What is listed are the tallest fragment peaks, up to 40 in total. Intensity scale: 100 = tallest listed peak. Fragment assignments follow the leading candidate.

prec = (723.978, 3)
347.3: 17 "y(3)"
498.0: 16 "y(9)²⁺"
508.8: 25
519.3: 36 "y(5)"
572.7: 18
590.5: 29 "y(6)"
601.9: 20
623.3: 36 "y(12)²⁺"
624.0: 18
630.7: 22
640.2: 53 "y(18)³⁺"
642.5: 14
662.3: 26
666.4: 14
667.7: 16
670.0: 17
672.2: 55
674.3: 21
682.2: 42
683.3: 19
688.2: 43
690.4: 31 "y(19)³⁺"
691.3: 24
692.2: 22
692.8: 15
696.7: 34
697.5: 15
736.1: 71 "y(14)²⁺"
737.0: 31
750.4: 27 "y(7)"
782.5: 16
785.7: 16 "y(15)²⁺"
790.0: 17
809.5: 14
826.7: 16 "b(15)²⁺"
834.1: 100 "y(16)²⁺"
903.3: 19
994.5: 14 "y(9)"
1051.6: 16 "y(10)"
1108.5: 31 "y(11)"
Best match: TC(triox)NHPVPQHGGPFC(cam)AGDATR, probability 85%
Modifications: trioxidation on C2 and carbamidomethylation on C14; Calculated monoisotopic mass: 2168.9116 Da; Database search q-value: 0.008; Protein: Properdin (CFP, P27918); Location: 283-302; Organism: Homo sapiens; Measured neutral mass: 2168.912 Da; Residues the ladder does not order: N3-H4, P7-Q8, P12-F13, G16-D17, A18-R20

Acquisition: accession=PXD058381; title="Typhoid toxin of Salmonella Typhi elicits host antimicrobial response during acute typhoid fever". In terms of species, the sample is from Homo sapiens. Plasma proteomics of human participants challenged with wild-type toxigenic or toxin-negative Salmonella Typhi, compared with uninfected baseline samples. The study asks which host proteins are released in response to typhoid toxin during bacteraemia. The protease used was trypsin. Measured on LTQ Orbitrap Elite (CID). Low-resolution MS/MS; allow 0.5 m/z on fragment masses.